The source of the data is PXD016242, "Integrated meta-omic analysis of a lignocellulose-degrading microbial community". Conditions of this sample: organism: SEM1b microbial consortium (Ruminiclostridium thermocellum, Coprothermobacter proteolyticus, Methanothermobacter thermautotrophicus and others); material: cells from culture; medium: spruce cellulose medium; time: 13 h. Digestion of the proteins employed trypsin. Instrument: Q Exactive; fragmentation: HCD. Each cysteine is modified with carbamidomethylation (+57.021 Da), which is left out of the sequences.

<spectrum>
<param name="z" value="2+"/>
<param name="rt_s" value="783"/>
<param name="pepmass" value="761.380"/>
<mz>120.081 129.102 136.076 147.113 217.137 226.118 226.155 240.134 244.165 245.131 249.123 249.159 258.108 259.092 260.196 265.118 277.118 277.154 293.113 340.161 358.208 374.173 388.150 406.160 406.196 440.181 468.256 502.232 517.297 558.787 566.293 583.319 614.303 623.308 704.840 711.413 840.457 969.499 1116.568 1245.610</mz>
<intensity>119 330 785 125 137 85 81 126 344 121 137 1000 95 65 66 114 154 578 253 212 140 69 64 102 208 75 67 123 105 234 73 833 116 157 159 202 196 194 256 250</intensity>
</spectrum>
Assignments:
147.11: y1 +K
244.17: y2 +P
358.21: y3 +N
583.32: y5 +PQ
711.41: y6 +K
840.46: y7 +E
969.50: y8 +E
1116.57: y9 +F
558.79: y9(2+)
1245.61: y10 +E
623.31: y10(2+)
704.84: y11(2+) +Y
277.15: b2 +IY
406.20: b3 +E
129.10: y1-H2O
226.16: y2-H2O
468.26: y4-H2O
566.29: y5-NH3
614.30: y10-H2O(2+)
249.16: a2
226.12: int PQ
249.12: int EF-CO
259.09: int EE
265.12: int YE-CO
277.12: int EF
293.11: int YE
340.16: int PQN
388.15: int EFE-H2O
406.16: int EFE
440.18: int YEF
120.08: Imm-F
136.08: Imm-Y
Possible peptides:
#1 IYEFEEKPQNPK (confidence 99%)
Modified residues: none
Protein match: Glucose-1-phosphate adenylyltransferase (glgC, A3DK82)
Residues: 175-186
Residues whose order the peaks leave open: P8-Q9